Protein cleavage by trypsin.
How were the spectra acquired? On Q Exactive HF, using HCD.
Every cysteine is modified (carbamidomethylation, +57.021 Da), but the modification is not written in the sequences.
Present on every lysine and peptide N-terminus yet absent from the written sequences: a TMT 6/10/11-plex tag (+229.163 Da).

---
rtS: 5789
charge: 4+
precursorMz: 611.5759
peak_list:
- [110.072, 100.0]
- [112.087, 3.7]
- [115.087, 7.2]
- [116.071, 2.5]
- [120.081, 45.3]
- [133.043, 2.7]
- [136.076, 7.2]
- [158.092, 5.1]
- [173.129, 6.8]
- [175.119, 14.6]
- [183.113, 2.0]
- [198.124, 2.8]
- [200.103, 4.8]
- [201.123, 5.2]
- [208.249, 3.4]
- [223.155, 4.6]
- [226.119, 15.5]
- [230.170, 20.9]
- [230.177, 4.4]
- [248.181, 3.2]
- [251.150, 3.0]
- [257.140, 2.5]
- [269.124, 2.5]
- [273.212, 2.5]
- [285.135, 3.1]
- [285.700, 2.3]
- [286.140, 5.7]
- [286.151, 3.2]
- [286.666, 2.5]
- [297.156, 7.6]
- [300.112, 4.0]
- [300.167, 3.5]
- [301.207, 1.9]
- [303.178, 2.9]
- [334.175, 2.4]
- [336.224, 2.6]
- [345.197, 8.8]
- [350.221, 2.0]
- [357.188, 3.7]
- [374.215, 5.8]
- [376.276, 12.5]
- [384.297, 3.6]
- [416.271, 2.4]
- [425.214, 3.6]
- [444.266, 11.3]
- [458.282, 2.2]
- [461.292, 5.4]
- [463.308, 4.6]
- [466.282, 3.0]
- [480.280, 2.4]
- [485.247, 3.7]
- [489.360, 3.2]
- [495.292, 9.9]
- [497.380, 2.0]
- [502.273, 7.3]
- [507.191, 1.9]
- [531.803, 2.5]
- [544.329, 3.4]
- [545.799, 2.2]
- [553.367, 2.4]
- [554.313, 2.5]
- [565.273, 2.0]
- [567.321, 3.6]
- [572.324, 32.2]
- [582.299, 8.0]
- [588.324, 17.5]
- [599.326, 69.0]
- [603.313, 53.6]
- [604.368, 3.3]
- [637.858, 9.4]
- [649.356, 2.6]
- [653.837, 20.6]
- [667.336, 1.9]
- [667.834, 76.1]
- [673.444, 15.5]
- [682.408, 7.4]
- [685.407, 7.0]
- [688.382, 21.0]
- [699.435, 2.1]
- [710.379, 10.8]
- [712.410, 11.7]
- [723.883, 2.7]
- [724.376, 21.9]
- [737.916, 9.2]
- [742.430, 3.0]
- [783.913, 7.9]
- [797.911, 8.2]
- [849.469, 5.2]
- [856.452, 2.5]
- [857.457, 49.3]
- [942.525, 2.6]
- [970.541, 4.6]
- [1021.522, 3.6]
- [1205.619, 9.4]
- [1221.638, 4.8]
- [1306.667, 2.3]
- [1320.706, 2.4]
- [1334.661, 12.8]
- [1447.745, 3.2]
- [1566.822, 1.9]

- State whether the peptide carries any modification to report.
  No, none.

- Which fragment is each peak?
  {"175.12": "y1 +R", "303.18": "y2 +Q", "374.22": "y3 +A", "502.27": "y4 +Q", "599.33": "y5 +P", "300.17": "y5^2", "712.41": "y6 +L", "849.47": "y7 +H", "301.21": "b1 +A", "285.70": "b3^2 +LR", "699.44": "b4 +E", "350.22": "b4^2", "480.28": "b6^2 +PY", "545.80": "b7^2 +M", "1205.62": "b8 +D", "603.31": "b8^2", "1334.66": "b9 +E", "667.83": "b9^2", "1447.75": "b10 +I", "724.38": "b10^2", "797.91": "b11^2 +F", "158.09": "y1-17", "286.15": "y2-17", "357.19": "y3-17", "485.25": "y4-17", "582.30": "y5-17", "1221.64": "y10-17", "553.37": "b3-17", "682.41": "b4-17", "942.53": "b6-17", "273.21": "a1", "1306.67": "a9", "198.12": "internal PQ-28", "200.10": "internal QA", "223.16": "internal HL-28", "226.12": "internal PQ", "251.15": "internal HL", "257.14": "internal FH-28", "285.14": "internal FH", "297.16": "internal PQA", "425.21": "internal PQAQ", "507.19": "internal PYMD", "110.07": "imm(H)", "112.09": "imm(R-17)", "120.08": "imm(F)", "136.08": "imm(Y)", "230.17": "whole tag"}

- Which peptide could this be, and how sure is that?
  1) ALREPYMDEIFHLPQAQR (prob. 99%)
Likely interfering peptide: DVQIGDIVTVGECRPLSK, 4+, precursor 611.85. Ions: y1 376.28, b2 444.27, y2 463.31, b3 572.32, y4 673.44, b4 685.41, b5 742.43, b6 857.46, b7 970.54